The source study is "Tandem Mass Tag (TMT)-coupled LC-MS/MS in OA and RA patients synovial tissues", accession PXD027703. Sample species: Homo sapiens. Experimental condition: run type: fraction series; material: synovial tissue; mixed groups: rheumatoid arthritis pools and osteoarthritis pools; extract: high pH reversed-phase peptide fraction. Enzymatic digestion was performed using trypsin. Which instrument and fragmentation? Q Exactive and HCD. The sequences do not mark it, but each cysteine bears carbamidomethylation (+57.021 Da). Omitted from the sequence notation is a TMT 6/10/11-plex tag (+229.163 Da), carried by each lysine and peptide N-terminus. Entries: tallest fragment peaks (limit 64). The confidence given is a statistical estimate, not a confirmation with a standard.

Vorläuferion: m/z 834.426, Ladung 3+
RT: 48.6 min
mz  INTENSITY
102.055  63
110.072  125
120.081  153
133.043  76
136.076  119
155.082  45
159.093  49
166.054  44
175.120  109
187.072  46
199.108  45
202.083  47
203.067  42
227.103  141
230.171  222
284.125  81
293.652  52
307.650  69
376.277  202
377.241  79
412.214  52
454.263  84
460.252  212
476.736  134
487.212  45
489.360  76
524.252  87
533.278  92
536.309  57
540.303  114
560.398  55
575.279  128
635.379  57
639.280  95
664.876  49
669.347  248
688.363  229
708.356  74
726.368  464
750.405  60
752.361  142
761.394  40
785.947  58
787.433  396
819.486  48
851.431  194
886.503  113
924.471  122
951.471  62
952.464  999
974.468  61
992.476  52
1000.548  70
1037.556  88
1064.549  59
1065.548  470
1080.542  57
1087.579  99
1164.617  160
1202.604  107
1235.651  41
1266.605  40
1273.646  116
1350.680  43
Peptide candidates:
* FYEGPELVADSNVVLDTTM[Oxidation]R - 99%
Mods: oxidation on M19
Calculated monoisotopic mass: 2500.2358 Da
Bonds covered: 15 of 19
Protein: Cartilage oligomeric matrix protein (COMP, P49747)
Order taken from the database: P5-E6, N12-V13, T17-M19
Assignments:
* 175.120 = y1
* 524.252 = y4
* 639.280 = y5
* 752.361 = y6
* 851.431 = y7
* 1064.549 = y9
* 1266.605 = y11
* 377.241 = b1
* 540.303 = b2
* 669.347 = b3
* 726.368 = b4
* 952.464 = b6
* 1065.548 = b7
* 1164.617 = b8
* 1235.651 = b9
* 1350.680 = b10
* 460.252 = y4-64
* 575.279 = y5-64
* 688.363 = y6-64
* 787.433 = y7-64
* 886.503 = y8-64
* 1000.548 = y9-64
* 1087.579 = y10-64
* 1202.604 = y11-64
* 1273.646 = y12-64
* 708.356 = b4-18
* 924.471 = a6
* 1037.556 = a7
* 155.082 = GP internal
* 187.072 = EG internal
* 199.108 = PE-28 internal
* 202.083 = SN internal
* 203.067 = DS internal
* 227.103 = PE internal
* 284.125 = EGP internal
* 102.055 = immonium E
* 120.081 = immonium F
* 136.076 = immonium Y
* 230.171 = tag ion